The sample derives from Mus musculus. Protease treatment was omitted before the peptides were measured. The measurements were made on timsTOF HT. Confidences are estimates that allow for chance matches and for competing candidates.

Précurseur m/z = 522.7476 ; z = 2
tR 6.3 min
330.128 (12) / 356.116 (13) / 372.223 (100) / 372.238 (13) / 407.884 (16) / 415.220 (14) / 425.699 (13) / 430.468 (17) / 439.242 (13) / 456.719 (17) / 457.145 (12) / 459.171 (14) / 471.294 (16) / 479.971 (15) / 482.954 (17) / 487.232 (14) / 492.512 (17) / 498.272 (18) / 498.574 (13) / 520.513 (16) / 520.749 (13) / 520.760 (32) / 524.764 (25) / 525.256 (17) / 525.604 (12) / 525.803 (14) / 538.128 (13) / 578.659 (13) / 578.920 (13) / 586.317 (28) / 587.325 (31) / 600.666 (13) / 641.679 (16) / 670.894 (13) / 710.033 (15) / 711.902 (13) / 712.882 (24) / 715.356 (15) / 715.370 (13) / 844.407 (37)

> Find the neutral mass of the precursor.
In daltons, 1043.481, from (m/z − 1.00728) × 2.

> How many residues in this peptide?
It has 9 residues.

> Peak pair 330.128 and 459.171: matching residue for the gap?
Observed difference: 129.043. Matching residue: glutamate (E). Residue mass: 129.043.

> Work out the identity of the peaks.
330.128 = b3 | 372.223 = y3 | 459.171 = b4 | 471.294 = y4 | 487.232 = y8++ | 586.317 = y5 | 715.356 = y6 | 844.407 = y7

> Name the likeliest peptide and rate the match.
AEEEDVPKQ (prob. 99%)

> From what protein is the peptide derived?
Large ribosomal subunit protein bL12m (Mrpl12, Q9DB15), residues 119 to 127.

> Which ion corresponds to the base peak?
m/z 372.223 is labelled y3, which refers to the last 3 residues (PKQ), charge 1+.

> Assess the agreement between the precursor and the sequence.
The deviation from the calculated m/z of 522.7458 is +3.4 ppm.